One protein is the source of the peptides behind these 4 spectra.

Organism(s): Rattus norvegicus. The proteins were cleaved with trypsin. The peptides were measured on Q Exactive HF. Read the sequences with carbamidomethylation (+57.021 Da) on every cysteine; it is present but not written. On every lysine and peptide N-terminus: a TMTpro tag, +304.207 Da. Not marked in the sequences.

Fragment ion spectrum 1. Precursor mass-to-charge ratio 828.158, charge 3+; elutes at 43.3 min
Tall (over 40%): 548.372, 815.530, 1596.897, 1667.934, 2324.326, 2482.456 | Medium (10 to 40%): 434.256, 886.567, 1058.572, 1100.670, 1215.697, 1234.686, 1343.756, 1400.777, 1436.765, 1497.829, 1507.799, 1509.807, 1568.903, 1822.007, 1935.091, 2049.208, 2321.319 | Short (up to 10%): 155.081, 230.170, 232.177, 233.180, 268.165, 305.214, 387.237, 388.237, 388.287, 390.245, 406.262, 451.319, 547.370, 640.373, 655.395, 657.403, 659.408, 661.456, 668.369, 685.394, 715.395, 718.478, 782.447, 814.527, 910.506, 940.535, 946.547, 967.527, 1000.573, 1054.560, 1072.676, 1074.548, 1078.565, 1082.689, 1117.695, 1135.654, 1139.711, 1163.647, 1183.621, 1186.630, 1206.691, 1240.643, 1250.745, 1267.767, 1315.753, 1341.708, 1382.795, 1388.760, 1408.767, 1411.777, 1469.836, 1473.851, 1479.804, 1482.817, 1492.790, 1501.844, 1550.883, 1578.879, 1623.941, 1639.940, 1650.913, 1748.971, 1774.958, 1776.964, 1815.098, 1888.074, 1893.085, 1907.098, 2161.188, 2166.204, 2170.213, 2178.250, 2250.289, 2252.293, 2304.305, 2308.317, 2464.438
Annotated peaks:
y1+ 451.319
y2+ 548.372
y3+ 661.456
y4+ 718.478
y5+ 815.530
y6+ 886.567
y8+ 1082.689
y9+ 1139.711
y10+ 1267.767
y11+ 1382.795
y12+ 1815.098
y14+ 2049.208
b1+ 434.256
b3+ 668.369
b4+ 1100.670
b5+ 1215.697
b6+ 1343.756
b7+ 1400.777
b8+ 1497.829
b9+ 1596.897
b10+ 1667.934
b12+ 1822.007
b13+ 1935.091
y10-NH3+ 1250.745
b9-H2O+ 1578.879
b10-NH3+ 1650.913
a1+ 406.262
a3+ 640.373
a4+ 1072.676
a6+ 1315.753
a8+ 1469.836
a9+ 1568.903
a10+ 1639.940
a13+ 1907.098
parent+ 2482.456
int. GP 155.081
int. PVA 268.165
int. HKD 685.394
int. PHKD 782.447
int. PHKDQ 910.506
int. PHKDQG 967.527
cleaved tag 305.214
Best hit: EPHKDQGPVAPGLPK
Confidence: 0.99
Other contenders: -

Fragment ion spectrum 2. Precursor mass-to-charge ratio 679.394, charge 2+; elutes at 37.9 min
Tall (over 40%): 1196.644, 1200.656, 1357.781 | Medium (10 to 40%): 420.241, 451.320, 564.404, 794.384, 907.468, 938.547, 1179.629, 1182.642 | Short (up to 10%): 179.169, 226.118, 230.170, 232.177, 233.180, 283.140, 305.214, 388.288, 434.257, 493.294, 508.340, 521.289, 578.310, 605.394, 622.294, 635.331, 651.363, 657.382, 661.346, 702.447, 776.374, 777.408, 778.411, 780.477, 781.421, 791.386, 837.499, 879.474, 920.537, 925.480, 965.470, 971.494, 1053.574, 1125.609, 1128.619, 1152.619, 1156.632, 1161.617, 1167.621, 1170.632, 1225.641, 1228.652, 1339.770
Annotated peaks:
y1+ 451.320
y2+ 564.404
y4+ 780.477
y5+ 837.499
y6+ 938.547
b1+ 420.241
b2+ 521.289
b3+ 578.310
b5+ 794.384
b6+ 907.468
y6-H2O+ 920.537
b4-H2O+ 661.346
b5-H2O+ 776.374
a2+ 493.294
a6+ 879.474
parent+ 1357.781
cleaved tag 305.214
Best hit: DTGTDLK
Confidence: 0.98
Other contenders: -

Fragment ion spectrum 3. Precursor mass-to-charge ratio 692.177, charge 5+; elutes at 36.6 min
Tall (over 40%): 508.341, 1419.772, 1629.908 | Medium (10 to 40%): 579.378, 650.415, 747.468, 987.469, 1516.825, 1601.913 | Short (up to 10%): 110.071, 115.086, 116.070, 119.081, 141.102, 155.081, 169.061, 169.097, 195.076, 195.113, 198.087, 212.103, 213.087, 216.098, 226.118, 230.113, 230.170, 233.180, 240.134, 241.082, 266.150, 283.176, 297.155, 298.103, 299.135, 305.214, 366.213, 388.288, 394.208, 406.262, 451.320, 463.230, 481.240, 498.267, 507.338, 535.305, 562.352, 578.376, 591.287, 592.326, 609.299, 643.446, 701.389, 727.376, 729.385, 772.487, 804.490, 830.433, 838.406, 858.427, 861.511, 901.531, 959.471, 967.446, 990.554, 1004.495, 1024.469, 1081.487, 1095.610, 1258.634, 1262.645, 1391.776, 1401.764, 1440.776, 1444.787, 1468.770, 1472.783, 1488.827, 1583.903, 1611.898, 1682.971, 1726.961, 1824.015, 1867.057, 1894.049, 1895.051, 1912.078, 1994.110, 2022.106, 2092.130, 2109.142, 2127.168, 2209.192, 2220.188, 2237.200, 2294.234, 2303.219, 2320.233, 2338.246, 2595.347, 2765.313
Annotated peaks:
y1+ 451.320
y2+ 508.341
y3+ 579.378
y4+ 650.415
y5+ 747.468
y6+ 804.490
y7+ 861.511
y8+ 990.554
b1+ 406.262
b2+ 535.305
b3+ 592.326
b4+ 729.385
b5+ 858.427
b6+ 987.469
b7+ 1419.772
b8+ 1516.825
b9+ 1629.908
b10+ 1726.961
b11+ 1824.015
b12+ 1895.051
y3-NH3+ 562.352
b7-H2O+ 1401.764
b7-H2O++ 701.389
b9-H2O+ 1611.898
b14-H2O+ 2092.130
b15-H2O+ 2220.188
a5+ 830.433
a6+ 959.471
a7+ 1391.776
a8+ 1488.827
a9+ 1601.913
a12+ 1867.057
int. PA-CO 141.102
int. GP 155.081
int. PA 169.097
int. PP 195.113
int. QS-H2O 198.087
int. GGP 212.103
int. QS 216.098
int. GPA 226.118
int. QT 230.113
int. PAA 240.134
int. PPA 266.150
int. PAQ 297.155
int. PPAQ 394.208
int. PPAQS 481.240
int. PPAQSQ 609.299
int. KPL 643.446
int. EKPL 772.487
imm(H) 110.071
cleaved tag 305.214
Best hit: TEGHEEKPLPPAQSQTQEGGPAAGK
Confidence: 0.99
Other contenders: -

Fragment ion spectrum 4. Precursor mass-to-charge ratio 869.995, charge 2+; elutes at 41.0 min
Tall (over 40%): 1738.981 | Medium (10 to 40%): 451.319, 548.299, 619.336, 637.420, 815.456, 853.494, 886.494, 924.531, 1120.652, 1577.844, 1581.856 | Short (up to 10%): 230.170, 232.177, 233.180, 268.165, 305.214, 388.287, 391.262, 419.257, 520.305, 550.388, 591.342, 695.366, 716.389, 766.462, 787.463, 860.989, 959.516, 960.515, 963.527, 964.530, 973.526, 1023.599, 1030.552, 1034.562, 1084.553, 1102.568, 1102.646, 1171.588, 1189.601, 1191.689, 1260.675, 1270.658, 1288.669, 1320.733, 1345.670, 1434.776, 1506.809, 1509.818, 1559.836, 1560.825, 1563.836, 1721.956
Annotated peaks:
y1+ 451.319
y2+ 550.388
y3+ 637.420
y4+ 766.462
y5+ 853.494
y6+ 924.531
y7+ 1023.599
y8+ 1120.652
y9+ 1191.689
y10+ 1320.733
b1+ 419.257
b2+ 548.299
b3+ 619.336
b4+ 716.389
b5+ 815.456
b6+ 886.494
b7+ 973.526
b8+ 1102.568
b9+ 1189.601
b10+ 1288.669
y8-H2O+ 1102.646
b8-H2O+ 1084.553
b9-H2O+ 1171.588
b10-H2O+ 1270.658
a1+ 391.262
a2+ 520.305
a3+ 591.342
a5+ 787.463
a10+ 1260.675
parent-H2O++ 860.989
parent+ 1738.981
int. APV 268.165
cleaved tag 305.214
Best hit: NEAPVASESVK
Confidence: 0.99
Other contenders: -

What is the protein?
Microtubule-associated protein 6 (Map6, Q63560).

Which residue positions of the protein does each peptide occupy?
TEGHEEKPLPPAQSQTQEGGPAAGK (248-272), EPHKDQGPVAPGLPK (631-645), NEAPVASESVK (802-812), DTGTDLK (824-830).

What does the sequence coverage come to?
6% (58 of 952 residues).